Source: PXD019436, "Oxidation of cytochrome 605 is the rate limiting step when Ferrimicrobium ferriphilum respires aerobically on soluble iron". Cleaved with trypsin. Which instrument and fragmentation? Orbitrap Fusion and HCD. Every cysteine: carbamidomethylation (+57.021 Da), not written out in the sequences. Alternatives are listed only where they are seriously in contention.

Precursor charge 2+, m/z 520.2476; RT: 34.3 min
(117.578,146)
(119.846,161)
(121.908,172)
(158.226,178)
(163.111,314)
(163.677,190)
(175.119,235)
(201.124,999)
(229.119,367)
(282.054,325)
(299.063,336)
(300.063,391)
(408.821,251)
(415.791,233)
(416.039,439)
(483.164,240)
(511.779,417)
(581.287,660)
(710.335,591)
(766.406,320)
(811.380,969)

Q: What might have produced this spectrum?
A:
1. DLTEMFQR (prob. 99%)

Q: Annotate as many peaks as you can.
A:
175.119  y1
201.124  a2
229.119  b2
581.287  y4
710.335  y5
811.380  y6

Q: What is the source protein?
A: Peptide chain release factor 1 (prfA, A0A0D8FWB2), residues 129 to 136.

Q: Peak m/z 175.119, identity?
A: m/z 175.119 is assigned as y1, that is, the last residue (R), charge 1+.

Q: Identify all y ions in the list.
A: y1, y4, y5 and y6.

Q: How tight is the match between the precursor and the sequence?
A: Theory gives m/z 520.2475; the error is then +0.2 ppm.